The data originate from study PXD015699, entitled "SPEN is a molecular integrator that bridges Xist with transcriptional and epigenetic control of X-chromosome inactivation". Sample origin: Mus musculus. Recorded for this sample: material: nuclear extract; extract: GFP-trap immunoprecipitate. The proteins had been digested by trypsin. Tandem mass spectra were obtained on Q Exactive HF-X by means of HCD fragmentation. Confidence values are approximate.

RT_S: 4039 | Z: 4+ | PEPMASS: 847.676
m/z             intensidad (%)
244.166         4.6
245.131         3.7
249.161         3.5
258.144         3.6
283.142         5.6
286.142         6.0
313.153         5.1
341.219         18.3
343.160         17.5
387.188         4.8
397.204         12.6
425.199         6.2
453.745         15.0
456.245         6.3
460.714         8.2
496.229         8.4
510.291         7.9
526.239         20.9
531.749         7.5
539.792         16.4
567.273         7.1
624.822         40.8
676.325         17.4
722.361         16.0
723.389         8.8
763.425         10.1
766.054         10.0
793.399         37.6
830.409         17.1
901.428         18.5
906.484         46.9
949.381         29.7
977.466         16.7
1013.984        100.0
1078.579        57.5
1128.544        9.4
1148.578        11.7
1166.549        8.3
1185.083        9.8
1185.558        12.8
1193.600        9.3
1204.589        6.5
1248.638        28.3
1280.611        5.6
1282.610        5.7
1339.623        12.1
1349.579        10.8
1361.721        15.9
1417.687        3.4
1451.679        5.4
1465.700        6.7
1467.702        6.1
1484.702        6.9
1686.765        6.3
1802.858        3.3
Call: PGYHAPVALLNDIPQSTEQYDPFAEHRPPK (prob. 99%)
Mods: none
Share of listed intensity explained: 66%
Cleavages seen: 14 of 29
Species: Mus musculus
Precursor neutral mass: 3386.675 Da
Stretches of unproven order: P1-A5, P6-V7, N11-D12, P14-Q15, S16-Y20, P22-A24, E25-H26, P29-K30
Peaks accounted for: 244.166 is y2 | 249.161 is y4++ | 313.153 is internal PQS | 341.219 is y3 | 343.160 is internal LND | 397.204 is b8++ | 453.745 is b9++ | 456.245 is internal LLND | 510.291 is b10++ | 526.239 is b5 | 539.792 is y9++ | 624.822 is b12++ | 676.325 is y17+++ | 722.361 is b7 | 763.425 is y6 | 793.399 is b8 | 901.428 is y15++ | 906.484 is b9 | 1013.984 is y17++ | 1078.579 is y9 | 1193.600 is y10 | 1248.638 is b12 | 1361.721 is b13 | 1467.702 is y12-NH3